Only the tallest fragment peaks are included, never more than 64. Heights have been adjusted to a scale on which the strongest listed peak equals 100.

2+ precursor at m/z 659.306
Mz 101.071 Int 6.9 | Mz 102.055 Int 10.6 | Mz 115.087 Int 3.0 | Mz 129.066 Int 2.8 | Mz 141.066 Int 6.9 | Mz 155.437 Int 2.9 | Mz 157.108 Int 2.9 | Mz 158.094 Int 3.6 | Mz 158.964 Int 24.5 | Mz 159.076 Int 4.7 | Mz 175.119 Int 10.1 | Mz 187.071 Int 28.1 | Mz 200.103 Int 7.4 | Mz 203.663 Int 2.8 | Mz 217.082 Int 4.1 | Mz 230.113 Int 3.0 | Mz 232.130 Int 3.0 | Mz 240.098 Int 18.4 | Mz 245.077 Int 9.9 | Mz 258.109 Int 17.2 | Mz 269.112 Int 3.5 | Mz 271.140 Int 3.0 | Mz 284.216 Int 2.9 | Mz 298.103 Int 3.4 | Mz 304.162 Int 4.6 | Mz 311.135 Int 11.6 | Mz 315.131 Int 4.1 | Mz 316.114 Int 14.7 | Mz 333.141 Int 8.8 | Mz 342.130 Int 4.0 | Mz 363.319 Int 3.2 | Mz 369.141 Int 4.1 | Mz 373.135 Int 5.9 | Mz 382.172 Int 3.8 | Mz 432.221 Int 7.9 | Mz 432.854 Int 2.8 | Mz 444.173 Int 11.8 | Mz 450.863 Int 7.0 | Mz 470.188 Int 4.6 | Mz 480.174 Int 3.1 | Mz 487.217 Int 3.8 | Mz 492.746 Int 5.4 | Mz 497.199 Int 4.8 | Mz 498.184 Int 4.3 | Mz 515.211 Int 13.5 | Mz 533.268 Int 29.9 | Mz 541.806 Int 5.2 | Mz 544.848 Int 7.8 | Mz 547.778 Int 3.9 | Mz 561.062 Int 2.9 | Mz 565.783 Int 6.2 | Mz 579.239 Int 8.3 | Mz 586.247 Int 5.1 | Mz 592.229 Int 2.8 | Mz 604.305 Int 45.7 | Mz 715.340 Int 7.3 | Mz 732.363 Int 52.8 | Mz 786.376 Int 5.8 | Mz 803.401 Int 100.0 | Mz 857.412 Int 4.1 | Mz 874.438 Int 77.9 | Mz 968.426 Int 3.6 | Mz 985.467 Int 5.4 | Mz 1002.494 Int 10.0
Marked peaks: 101.071 is imm(Q) | 102.055 is imm(E) | 157.108 is y_1-H2O+ | 158.094 is y_1-NH3+ | 159.076 is a_2+ | 175.119 is y_1+ | 187.071 is b_2+ | 200.103 is int(QA) | 217.082 is int(DE-CO) | 230.113 is int(TQ) | 240.098 is int(EQ-H2O) | 245.077 is int(DE) | 258.109 is int(EQ) | 271.140 is int(QAA) | 298.103 is b_3-H2O+ | 304.162 is y_2+ | 316.114 is b_3+ | 373.135 is int(DEQ) | 432.221 is y_3+ | 444.173 is b_4+ | 487.217 is a_5+ | 492.746 is y_9-H2O++ | 497.199 is b_5-H2O+ | 498.184 is b_5-NH3+ | 515.211 is b_5+ | 533.268 is y_4+ | 586.247 is b_6+ | 604.305 is y_5+ | 715.340 is y_6-NH3+ | 732.363 is y_6+ | 786.376 is y_7-NH3+ | 803.401 is y_7+ | 857.412 is y_8-NH3+ | 874.438 is y_8+ | 985.467 is y_9-NH3+ | 1002.494 is y_9+
Suggested sequence: ADEQAAQATQER
How sure: near certain, 99%
Next best: none close
Intensity explained: 79%
Bonds covered: 10 of 11
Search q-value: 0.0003
Species: Nitrososphaera viennensis
Order taken from the database: A1-D2

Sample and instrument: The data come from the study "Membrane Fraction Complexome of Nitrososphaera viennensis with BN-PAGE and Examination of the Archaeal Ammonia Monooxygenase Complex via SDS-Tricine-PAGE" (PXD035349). Organism: Nitrososphaera viennensis EN76. Sample details: strain: EN76; material: membrane fraction; medium: freshwater medium with ammonium chloride and pyruvate; setting: continuous bioreactor culture; extract: n-dodecyl-beta-D-maltoside solubilised membrane proteins, gel bands. Digestion: trypsin. The mass spectrometer was Q Exactive HF. These are deconvoluted peaks, so an ion of higher charge, the precursor included, can appear at its 1+ m/z.